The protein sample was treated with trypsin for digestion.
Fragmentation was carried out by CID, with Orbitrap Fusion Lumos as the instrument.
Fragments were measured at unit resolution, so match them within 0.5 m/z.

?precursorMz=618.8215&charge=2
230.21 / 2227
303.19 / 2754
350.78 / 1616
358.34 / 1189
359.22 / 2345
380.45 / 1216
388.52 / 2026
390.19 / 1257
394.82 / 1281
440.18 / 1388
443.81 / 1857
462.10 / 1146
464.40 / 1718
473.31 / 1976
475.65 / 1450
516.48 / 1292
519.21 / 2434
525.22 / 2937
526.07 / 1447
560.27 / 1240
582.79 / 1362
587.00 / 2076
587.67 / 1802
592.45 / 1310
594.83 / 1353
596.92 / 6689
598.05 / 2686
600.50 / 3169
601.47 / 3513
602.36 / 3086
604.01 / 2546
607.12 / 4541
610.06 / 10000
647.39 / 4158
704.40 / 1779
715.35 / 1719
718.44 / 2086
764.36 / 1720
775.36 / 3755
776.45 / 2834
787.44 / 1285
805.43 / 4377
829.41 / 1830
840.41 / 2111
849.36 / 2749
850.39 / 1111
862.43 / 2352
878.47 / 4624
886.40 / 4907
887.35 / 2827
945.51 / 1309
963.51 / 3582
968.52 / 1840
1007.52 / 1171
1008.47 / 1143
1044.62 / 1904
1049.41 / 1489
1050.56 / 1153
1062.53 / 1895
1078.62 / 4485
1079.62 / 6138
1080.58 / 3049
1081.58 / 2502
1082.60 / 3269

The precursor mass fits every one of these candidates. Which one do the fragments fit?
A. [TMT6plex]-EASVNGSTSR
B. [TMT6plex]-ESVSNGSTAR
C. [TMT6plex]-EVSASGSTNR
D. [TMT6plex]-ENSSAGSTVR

Option D, [TMT6plex]-ENSSAGSTVR. The b and y ions that match come to 5 for A, 5 for B, 5 for C and 14 for D.

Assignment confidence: 99%
Labelled peaks: 359.22: b(1); 473.31: b(2); 519.21: y(5); 560.27: b(3); 610.06: parent-H2O(2+); 647.39: b(4); 718.44: b(5); 764.36: y(8); 775.36: b(6); 862.43: b(7); 878.47: y(9); 945.51: b(8)-H2O; 963.51: b(8); 1044.62: b(9)-H2O; 1062.53: b(9)